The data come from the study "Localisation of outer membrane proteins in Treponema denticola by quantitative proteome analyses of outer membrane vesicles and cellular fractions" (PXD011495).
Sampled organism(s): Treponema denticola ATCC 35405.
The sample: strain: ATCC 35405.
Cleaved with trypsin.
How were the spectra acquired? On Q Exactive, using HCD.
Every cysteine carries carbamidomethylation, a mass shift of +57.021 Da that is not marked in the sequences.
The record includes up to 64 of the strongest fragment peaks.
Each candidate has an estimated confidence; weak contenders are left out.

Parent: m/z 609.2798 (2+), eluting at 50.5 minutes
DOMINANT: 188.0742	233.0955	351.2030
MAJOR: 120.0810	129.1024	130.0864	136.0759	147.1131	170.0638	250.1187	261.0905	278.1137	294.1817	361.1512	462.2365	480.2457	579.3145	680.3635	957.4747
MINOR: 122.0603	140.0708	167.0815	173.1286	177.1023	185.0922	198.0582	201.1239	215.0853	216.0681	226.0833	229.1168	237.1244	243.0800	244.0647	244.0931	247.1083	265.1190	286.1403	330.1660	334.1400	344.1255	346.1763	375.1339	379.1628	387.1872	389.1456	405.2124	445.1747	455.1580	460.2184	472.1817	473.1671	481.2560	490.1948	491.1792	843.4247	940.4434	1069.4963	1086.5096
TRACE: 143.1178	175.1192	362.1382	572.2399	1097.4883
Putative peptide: MENYTVEGFK
Probability: 99%
Error: +1.3 ppm
Protein: Hemin-binding protein B (hbpB, Q73L11)
Taxon: Treponema denticola
Observed mass: 1216.545 Da
Order not shown by the fragments: none
Ion assignments: a2+ (233.0955) | y3+ (351.2030) | b2+ (261.0905) | y4+ (480.2457) | y1-H2O+ (129.1024) | y6+ (680.3635) | y1+ (147.1131) | immonium Y (136.0759) | y5+ (579.3145) | y4-H2O+ (462.2365) | NYT-H2O internal (361.1512) | NY internal (278.1137) | immonium F (120.0810) | y8+ (957.4747) | y1-NH3+ (130.0864) | y2+ (294.1817) | NY-CO internal (250.1187) | y7+ (843.4247) | b3+ (375.1339) | TV internal (201.1239) | EN internal (244.0931) | TV-CO internal (173.1286) | NYT internal (379.1628) | EN-H2O internal (226.0833) | VEG internal (286.1403) | VE internal (229.1168) | y9+ (1086.5096) | YT-H2O internal (247.1083) | TVEG internal (387.1872) | y8-NH3+ (940.4434) | YT internal (265.1190) | b2-H2O+ (243.0800) | EGF internal (334.1400) | TVE internal (330.1660) | YT-CO internal (237.1244)